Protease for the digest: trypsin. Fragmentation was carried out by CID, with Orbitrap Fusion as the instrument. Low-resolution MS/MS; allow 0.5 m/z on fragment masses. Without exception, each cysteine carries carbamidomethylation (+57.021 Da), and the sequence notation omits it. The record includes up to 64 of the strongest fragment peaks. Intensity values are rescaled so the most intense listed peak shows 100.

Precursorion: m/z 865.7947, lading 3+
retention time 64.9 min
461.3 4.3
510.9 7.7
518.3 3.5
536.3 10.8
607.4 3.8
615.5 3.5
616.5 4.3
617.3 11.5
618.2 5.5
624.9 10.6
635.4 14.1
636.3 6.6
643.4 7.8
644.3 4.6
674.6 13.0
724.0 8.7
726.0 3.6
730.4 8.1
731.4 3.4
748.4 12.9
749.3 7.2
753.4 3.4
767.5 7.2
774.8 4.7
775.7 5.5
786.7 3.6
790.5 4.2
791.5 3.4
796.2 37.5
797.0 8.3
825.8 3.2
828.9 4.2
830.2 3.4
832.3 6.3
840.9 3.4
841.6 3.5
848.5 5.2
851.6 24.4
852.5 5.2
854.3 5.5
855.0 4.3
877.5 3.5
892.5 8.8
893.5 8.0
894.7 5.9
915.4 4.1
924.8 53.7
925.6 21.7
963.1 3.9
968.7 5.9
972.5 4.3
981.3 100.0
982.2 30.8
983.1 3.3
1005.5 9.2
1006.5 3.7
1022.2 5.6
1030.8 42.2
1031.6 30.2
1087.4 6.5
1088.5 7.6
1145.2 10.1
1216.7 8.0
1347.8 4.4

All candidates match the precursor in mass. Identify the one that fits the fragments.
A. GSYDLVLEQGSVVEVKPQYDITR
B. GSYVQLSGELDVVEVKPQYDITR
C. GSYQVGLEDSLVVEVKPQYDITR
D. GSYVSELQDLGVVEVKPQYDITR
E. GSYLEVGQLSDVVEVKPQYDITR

Answer: A, GSYDLVLEQGSVVEVKPQYDITR.

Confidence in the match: high
Peak assignments: 518.3 [b5-H2O]; 536.3 [b5]; 607.4 [a6]; 617.3 [b6-H2O]; 618.2 [b6-H2O M+1]; 624.9 [b12^2 or y10^2]; 635.4 [b6]; 636.3 [b6 M+1]; 674.6 [y11^2 or b13^2]; 724.0 [y12^2]; 748.4 [b7]; 749.3 [b7 M+1]; 767.5 [y13^2]; 796.2 [y14^2]; 877.5 [b8]; 892.5 [y7]; 924.8 [y16^2]; 981.3 [y17^2]; 1005.5 [b9]; 1006.5 [b9 M+1]; 1030.8 [y18^2]